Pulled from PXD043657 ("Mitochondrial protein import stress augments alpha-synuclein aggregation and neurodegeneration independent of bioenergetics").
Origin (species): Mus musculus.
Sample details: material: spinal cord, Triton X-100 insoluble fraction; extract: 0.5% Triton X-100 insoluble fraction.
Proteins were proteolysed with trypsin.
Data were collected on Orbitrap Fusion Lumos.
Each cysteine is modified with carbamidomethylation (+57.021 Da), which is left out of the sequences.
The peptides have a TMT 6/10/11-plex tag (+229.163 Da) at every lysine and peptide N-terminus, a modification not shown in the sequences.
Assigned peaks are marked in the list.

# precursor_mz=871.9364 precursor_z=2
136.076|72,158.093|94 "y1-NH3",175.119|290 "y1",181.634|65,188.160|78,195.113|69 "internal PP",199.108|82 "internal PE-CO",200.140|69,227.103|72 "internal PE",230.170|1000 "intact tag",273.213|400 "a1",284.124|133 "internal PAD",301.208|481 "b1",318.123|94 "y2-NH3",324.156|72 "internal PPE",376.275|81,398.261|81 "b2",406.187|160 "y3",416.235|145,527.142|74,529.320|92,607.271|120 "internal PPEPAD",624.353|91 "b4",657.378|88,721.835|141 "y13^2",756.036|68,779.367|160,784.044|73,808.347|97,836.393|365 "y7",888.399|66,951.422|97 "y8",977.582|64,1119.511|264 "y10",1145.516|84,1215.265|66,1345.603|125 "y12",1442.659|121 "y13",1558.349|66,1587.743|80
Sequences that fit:
* APPEPADSLTEACR [confident, 99%]
Molecular formula: C70[13C]4H120N19[15N]O26S
Monoisotopic mass: 1741.8508 Da
Bonds covered: 7 of 13
Measured neutral mass: 1741.858 Da